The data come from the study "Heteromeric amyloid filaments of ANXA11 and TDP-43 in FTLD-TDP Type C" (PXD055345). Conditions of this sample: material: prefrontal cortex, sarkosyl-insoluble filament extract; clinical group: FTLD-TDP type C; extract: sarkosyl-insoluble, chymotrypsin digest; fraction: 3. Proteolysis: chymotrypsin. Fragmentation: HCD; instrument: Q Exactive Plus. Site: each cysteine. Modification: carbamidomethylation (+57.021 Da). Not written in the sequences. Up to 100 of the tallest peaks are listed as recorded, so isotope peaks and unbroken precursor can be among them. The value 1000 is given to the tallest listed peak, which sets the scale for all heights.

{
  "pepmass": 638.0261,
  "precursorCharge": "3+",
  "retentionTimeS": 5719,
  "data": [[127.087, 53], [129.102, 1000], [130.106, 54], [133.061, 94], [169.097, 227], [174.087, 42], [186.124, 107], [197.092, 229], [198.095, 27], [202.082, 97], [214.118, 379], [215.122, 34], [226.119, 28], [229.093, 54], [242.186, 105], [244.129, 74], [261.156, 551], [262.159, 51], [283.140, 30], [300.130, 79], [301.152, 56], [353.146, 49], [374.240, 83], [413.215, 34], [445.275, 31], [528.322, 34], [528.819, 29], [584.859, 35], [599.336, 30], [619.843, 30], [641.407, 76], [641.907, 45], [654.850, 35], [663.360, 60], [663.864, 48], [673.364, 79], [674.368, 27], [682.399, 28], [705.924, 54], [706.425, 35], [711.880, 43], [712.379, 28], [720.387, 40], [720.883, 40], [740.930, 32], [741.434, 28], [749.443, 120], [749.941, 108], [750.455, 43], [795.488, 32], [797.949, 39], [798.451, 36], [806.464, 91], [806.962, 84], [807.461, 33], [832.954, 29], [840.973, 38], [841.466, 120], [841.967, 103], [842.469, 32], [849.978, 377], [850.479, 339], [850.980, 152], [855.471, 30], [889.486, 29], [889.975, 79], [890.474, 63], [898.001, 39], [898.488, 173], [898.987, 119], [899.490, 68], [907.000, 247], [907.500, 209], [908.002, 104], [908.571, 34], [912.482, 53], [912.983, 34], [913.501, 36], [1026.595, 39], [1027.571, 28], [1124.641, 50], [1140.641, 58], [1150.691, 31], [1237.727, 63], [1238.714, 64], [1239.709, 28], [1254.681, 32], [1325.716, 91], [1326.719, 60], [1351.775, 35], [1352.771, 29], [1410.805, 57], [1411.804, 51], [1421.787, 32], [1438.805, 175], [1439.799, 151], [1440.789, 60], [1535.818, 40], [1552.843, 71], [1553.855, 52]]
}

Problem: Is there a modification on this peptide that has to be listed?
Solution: Nope.

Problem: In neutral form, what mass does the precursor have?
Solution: Multiplying (m/z − 1.00728) by 3 gives a neutral mass of 1911.056 Da.

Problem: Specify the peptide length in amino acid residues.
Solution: It contains 17 residues.

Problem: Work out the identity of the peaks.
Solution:
y1: 133.061
y2: 261.156
y3: 374.240
y4: 445.275
y6: 673.364
y9^2+: 528.322
y10^2+: 584.859
y11^2+: 641.407
y12^2+: 705.924
y13^2+: 749.443
y14^2+: 806.464
y15^2+: 849.978
y16^2+: 907.000
b2: 214.118
b3: 301.152
y2-NH3: 244.129
y13-NH3^2+: 740.930
y14-NH3^2+: 797.949
y15-H2O^2+: 840.973
y15-NH3^2+: 841.466
y16-H2O^2+: 898.001
y16-NH3^2+: 898.488
b2-NH3: 197.092
b3-H2O: 283.140
a2: 186.124
int NS-CO: 174.087
int NS: 202.082
int NN: 229.093
int IK: 242.186
int NNA: 300.130
int INNA: 413.215
b2-NH3 isotope: 198.095
b2 isotope: 215.122
y2 isotope: 262.159
y9^2+ isotope: 528.819
y11^2+ isotope: 641.907
y6 isotope: 674.368
y12^2+ isotope: 706.425
y13-NH3^2+ isotope: 741.434
y13^2+ isotope: 749.941
y14-NH3^2+ isotope: 798.451
y14^2+ isotope: 806.962
y14^2+ 2nd isotope: 807.461
y15-NH3^2+ isotope: 841.967
y15-NH3^2+ 2nd isotope: 842.469
y15^2+ isotope: 850.479
y15^2+ 2nd isotope: 850.980
y16-NH3^2+ isotope: 898.987
y16-NH3^2+ 2nd isotope: 899.490
y16^2+ isotope: 907.500
y16^2+ 2nd isotope: 908.002

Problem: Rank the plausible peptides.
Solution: VNSNSELIRLINNAIKN
Probability: 0.99
Alternative assignments: none close

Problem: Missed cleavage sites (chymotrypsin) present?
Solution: 2: after L7 and L10.

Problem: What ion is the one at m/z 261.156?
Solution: The peak at m/z 261.156 belongs to y2, i.e. the last 2 residues (KN), charge 1+.

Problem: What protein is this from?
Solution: AP-2 complex subunit alpha-1 (AP2A1, O95782), residues 102 to 118; the same sequence is also encoded elsewhere (other genes: 1).